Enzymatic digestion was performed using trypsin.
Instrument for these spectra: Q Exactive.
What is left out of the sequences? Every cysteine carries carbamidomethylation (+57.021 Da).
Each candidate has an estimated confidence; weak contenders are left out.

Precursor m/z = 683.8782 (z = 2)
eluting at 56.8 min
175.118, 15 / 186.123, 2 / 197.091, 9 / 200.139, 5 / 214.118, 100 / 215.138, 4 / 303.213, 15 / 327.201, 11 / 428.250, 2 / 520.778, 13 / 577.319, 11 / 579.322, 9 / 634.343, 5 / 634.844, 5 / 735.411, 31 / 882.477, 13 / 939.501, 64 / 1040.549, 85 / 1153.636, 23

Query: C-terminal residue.
Arginine (R)

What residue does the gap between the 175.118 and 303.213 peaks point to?
Gap: 128.095 | Match: lysine (K) | Residue mass: 128.095

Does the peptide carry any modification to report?
No modifications to list.

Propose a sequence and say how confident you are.
VNITGFGVFEKR
Confidence: firm
Could also be: none found

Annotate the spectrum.
y(1)+: 175.118
y(2)+: 303.213
y(4)+: 579.322
y(6)+: 735.411
y(7)+: 882.477
y(8)+: 939.501
y(9)+: 1040.549
y(9)++: 520.778
y(10)+: 1153.636
y(10)++: 577.319
y(11)++: 634.343
b(2)+: 214.118
b(3)+: 327.201
b(4)+: 428.250
b(2)-NH3+: 197.091
a(2)+: 186.123
IT internal: 215.138
y(11)++ iso1: 634.844

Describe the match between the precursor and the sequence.
Expected m/z 683.8775; deviation +1.0 ppm.

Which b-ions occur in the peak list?
b2, b3 and b4.